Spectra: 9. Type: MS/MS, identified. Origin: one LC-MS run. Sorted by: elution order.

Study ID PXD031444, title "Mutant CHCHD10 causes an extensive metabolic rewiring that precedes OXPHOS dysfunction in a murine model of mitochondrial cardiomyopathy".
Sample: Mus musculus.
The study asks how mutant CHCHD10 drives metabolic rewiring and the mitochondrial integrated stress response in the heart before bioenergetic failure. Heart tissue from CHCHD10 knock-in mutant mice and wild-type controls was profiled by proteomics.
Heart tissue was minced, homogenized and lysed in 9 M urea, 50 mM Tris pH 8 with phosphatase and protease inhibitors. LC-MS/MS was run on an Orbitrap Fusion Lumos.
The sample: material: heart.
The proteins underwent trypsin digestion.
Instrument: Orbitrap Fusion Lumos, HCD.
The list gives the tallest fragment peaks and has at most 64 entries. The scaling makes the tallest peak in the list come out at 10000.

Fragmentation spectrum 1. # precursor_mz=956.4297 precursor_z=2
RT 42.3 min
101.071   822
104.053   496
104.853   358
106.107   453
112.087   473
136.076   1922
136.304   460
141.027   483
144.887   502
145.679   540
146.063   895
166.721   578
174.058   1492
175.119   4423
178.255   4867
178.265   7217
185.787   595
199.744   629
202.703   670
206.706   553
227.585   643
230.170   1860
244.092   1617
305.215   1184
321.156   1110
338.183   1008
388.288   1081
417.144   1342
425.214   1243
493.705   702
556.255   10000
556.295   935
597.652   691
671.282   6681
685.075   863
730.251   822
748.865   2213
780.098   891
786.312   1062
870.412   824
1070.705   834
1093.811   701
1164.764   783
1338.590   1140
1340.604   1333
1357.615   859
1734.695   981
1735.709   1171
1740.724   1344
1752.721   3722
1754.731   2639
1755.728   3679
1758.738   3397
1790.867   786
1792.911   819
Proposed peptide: (ac)-MQDYNK(tmtpro)DDMSYR (prob. 0.99)
Peak identities: {"y(4)": 556.255, "y(5)": 671.282, "y(1)": 175.119, "imm Y": 136.076, "b(1)": 174.058, "b(3)": 417.144, "y(3)": 425.214, "tag ion": 305.215, "b(8)-H2O": 1338.590, "y(2)-NH3": 321.156, "y(6)": 786.312, "y(2)": 338.183, "a(1)": 146.063, "imm Q": 101.071, "imm M": 104.053, "imm R-NH3": 112.087}

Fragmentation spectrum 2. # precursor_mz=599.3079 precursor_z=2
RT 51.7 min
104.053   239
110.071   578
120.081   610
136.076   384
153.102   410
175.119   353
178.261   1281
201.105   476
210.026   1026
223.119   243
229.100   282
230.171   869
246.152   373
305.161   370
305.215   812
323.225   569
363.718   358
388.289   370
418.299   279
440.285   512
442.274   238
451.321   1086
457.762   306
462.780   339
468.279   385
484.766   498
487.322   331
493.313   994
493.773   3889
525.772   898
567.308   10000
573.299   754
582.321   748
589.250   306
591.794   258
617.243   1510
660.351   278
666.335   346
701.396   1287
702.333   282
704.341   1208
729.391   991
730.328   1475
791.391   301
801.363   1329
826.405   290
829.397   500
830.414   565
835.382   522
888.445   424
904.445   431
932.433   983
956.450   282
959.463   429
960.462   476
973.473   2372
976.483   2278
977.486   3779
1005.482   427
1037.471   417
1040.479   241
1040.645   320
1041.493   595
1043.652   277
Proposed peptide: (tmtpro)-YGGFM(ox)RF (prob. 0.90)
Peak identities: {"p-CH4SO 2+": 567.308, "y(6)": 730.328, "a(4)": 701.396, "b(4)": 729.391, "tag ion": 305.215, "b(3)": 582.321, "imm F": 120.081, "a(1)": 440.285, "b(1)": 468.279, "imm Y": 136.076, "y(2)-NH3": 305.161, "y(6)-CH4SO": 666.335, "imm M": 104.053}

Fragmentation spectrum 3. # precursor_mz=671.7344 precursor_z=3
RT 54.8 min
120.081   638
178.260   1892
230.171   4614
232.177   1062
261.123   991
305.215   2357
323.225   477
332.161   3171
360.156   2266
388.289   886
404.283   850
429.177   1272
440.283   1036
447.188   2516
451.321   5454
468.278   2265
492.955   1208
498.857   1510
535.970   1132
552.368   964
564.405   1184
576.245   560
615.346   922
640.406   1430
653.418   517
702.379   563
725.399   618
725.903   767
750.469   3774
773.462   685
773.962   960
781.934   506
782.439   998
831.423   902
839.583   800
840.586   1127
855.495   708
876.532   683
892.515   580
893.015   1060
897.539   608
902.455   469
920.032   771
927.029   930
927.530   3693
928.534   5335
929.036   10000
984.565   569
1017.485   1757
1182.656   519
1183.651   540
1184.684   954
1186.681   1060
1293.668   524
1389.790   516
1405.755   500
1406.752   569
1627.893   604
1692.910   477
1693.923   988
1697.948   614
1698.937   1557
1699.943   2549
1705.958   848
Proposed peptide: (tmtpro)-YFSEADK(tmtpro)IK(tmtpro) (prob. 0.99)
Peak identities: {"y(1)": 451.321, "tag ion": 305.215, "b(1)": 468.278, "b(6)": 1017.485, "y(3) 2+": 498.857, "y(2)": 564.405, "a(1)": 440.283, "y(8) 2+ isotope": 773.962, "b(2)": 615.346, "b(4)": 831.423, "b(7) 2+ isotope": 725.903, "y(8) 2+": 773.462, "imm F": 120.081, "b(7) 2+": 725.399, "b(3)": 702.379, "b(8) 2+": 781.934, "b(5)": 902.455}

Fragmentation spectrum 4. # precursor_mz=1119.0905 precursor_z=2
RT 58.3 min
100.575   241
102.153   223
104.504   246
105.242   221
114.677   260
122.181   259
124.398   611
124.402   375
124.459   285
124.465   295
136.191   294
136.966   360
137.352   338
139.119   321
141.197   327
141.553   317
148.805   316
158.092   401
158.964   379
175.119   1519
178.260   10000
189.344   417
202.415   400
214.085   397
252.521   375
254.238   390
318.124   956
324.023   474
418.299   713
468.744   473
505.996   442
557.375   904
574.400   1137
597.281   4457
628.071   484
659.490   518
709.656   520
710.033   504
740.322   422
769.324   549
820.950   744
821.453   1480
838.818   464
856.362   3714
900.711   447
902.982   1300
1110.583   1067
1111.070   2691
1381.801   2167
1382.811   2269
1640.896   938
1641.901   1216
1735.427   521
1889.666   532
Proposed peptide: (tmtpro)-LRLPQVSPADSGDYVC(cam)R (prob. 0.90)
Peak identities: {"y(4)": 597.281, "y(7)": 856.362, "b(10) isotope": 1382.811, "b(10)": 1381.801, "y(1)": 175.119, "b(13) isotope": 1641.901, "b(2)": 574.400, "p-NH3 2+": 1110.583, "y(2)-NH3": 318.124, "b(13)": 1640.896, "b(2)-NH3": 557.375, "b(13) 2+": 820.950, "b(1)": 418.299, "y(6)": 769.324, "a(3)": 659.490, "y(1)-NH3": 158.092}

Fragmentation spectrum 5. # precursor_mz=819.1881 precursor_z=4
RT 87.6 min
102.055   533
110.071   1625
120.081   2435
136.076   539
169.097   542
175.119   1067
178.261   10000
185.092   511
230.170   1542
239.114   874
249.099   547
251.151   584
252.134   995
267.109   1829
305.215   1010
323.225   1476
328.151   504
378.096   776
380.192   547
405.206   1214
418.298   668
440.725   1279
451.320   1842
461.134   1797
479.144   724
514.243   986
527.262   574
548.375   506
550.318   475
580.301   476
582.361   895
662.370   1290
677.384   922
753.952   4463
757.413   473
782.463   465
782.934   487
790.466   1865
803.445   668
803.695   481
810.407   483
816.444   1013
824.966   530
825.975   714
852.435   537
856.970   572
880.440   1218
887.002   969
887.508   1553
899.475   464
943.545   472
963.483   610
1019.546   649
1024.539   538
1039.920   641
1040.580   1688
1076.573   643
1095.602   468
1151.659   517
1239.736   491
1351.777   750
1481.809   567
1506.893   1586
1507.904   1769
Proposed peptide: (tmtpro)-IEDM(ox)AM(ox)LTFLHEPAVLYNLK(tmtpro)ER (prob. 0.90)
Peak identities: {"y(10) 2+": 753.952, "imm F": 120.081, "y(10) isotope": 1507.904, "imm H": 110.071, "y(10)": 1506.893, "y(12) 2+ isotope": 887.508, "b(3)": 662.370, "b(5)": 880.440, "y(1)": 175.119, "b(5)-CH4SO": 816.444, "tag ion": 305.215, "y(12) 2+": 887.002, "b(1)": 418.298, "b(6)-CH4SO": 963.483, "int(FLHE)": 527.262, "int(LHE)": 380.192, "imm Y": 136.076, "imm E": 102.055, "y(7)": 1239.736, "y(13) 2+": 943.545}

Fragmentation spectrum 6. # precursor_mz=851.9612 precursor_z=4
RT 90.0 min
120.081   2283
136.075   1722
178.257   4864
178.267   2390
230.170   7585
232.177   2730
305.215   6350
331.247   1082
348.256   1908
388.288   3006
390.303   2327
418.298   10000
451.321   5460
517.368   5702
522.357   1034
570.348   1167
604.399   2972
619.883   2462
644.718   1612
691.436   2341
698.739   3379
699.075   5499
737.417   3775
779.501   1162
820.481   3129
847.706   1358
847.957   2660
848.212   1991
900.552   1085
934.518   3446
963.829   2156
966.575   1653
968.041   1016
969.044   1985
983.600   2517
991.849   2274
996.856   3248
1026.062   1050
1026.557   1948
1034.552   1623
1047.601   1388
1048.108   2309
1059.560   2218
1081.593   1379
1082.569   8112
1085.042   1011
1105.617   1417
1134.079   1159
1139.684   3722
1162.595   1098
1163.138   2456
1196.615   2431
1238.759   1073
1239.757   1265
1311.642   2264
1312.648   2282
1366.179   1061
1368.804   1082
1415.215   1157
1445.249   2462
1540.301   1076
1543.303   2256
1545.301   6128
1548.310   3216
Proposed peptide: (tmtpro)-LVSSENFDDYMK(tmtpro)EVGVGFATRK(tmtpro) (prob. 0.90)
Peak identities: {"b(1)": 418.298, "tag ion": 305.215, "b(2)": 517.368, "y(13) 3+ isotope": 699.075, "y(1)": 451.321, "y(8)": 1139.684, "b(6)": 934.518, "y(13) 3+": 698.739, "b(5)": 820.481, "b(3)": 604.399, "p-NH3 4+ isotope": 847.957, "y(6)": 983.600, "y(9) 2+": 619.883, "b(8)": 1196.615, "b(4)": 691.436, "a(1)": 390.303, "y(13) 2+ isotope": 1048.108, "imm F": 120.081, "b(9) isotope": 1312.648, "b(9)": 1311.642, "p-NH3 4+ 2nd isotope": 848.212, "imm Y": 136.075, "y(6)-NH3": 966.575, "y(13) 2+": 1047.601, "b(7)": 1081.593, "p-NH3 4+": 847.706, "y(9) isotope": 1239.757, "y(8) 2+": 570.348, "y(4)": 779.501, "y(11) 2+": 900.552, "y(9)": 1238.759}

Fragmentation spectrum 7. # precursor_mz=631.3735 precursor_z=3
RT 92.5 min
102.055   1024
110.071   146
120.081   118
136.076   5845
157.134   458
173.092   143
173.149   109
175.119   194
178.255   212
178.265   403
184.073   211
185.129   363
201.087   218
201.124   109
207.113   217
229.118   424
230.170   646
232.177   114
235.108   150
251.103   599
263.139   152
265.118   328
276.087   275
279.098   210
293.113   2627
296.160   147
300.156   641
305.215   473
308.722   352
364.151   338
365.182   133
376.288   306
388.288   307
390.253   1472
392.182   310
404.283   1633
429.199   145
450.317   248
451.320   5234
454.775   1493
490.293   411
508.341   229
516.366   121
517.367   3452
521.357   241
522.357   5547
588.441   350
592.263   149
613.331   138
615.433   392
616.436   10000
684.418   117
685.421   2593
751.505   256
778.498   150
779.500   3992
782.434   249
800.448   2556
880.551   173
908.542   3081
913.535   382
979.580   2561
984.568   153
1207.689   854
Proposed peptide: (tmtpro)-VLVYEALDYAK(tmtpro) (prob. 0.99)
Peak identities: {"b(3)": 616.436, "imm Y": 136.076, "y(2)": 522.357, "y(1)": 451.320, "b(4)": 779.500, "b(2)": 517.367, "b(5)": 908.542, "int(YE)": 293.113, "y(3)": 685.421, "b(6)": 979.580, "y(4)": 800.448, "b(1)": 404.283, "imm E": 102.055, "b(8)": 1207.689, "int(ALD)": 300.156, "int(DY-CO)": 251.103, "tag ion": 305.215, "int(AL-CO)": 157.134, "int(LD)": 229.118, "y(5)": 913.535, "int(AL)": 185.129, "a(3)": 588.441, "int(YEA)": 364.151, "int(YE-CO)": 265.118, "int(VYE)": 392.182, "a(1)": 376.288, "a(4)": 751.505, "y(4)-H2O": 782.434, "int(EA)": 201.087, "int(YA-CO)": 207.113, "int(DY)": 279.098, "a(5)": 880.551, "y(6)": 984.568, "int(VY)": 263.139, "int(YA)": 235.108, "int(EALD)": 429.199, "int(EA-CO)": 173.092, "int(LD-CO)": 201.124}

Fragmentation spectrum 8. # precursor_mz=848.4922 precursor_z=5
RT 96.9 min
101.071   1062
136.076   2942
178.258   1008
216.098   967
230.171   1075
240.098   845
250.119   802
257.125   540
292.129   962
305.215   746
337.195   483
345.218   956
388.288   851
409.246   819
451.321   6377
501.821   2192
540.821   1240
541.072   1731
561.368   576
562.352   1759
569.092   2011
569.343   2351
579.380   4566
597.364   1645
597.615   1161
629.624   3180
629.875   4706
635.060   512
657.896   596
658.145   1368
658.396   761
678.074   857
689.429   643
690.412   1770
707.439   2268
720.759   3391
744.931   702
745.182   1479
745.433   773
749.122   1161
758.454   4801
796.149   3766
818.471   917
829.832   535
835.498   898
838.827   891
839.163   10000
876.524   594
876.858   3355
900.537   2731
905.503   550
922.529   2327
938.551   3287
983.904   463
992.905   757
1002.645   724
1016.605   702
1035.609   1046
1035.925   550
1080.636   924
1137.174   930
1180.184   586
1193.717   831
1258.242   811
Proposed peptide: (tmtpro)-QK(tmtpro)HPEK(tmtpro)EIEQLIELANYQVLSQQQK(tmtpro) (prob. 0.99)
Peak identities: {"b(13) 3+": 839.163, "y(1)": 451.321, "b(11) 3+": 758.454, "y(2)": 579.380, "b(12) 3+": 796.149, "b(10) 3+": 720.759, "b(14) 3+": 876.858, "b(16) 3+": 938.551, "imm Y": 136.076, "b(15) 3+": 900.537, "y(5)": 922.529, "y(3)": 707.439, "b(3) 2+": 501.821, "y(3)-NH3": 690.412, "y(2)-NH3": 562.352, "b(7) 3+": 597.364, "imm Q": 101.071, "y(6)": 1035.609, "int(SQ)": 216.098, "int(YQ)": 292.129, "b(11) 2+": 1137.174, "b(10) 2+": 1080.636, "y(4)-NH3": 818.471, "y(4)": 835.498, "b(9) 3+": 678.074, "b(12) 2+": 1193.717, "b(13) 2+": 1258.242, "b(17) 3+": 992.905, "tag ion": 305.215, "b(3)": 1002.645, "b(9) 2+": 1016.605, "y(3)-H2O": 689.429, "y(2)-H2O": 561.368, "y(5)-NH3": 905.503, "int(QQ)": 257.125, "b(8) 3+": 635.060}

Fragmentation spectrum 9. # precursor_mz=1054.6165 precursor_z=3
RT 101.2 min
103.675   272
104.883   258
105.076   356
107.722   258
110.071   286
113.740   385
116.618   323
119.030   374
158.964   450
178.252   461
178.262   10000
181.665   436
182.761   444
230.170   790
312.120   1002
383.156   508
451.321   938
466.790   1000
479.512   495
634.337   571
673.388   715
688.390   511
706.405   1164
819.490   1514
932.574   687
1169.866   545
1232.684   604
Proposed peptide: (tmtpro)-QATTIIADNIIFLSDQTK(tmtpro)EK(tmtpro) (prob. 0.90)
Peak identities: {"b(5)": 819.490, "b(4)": 706.405, "y(1)": 451.321, "b(6)": 932.574, "b(9)": 1232.684, "b(4)-H2O": 688.390}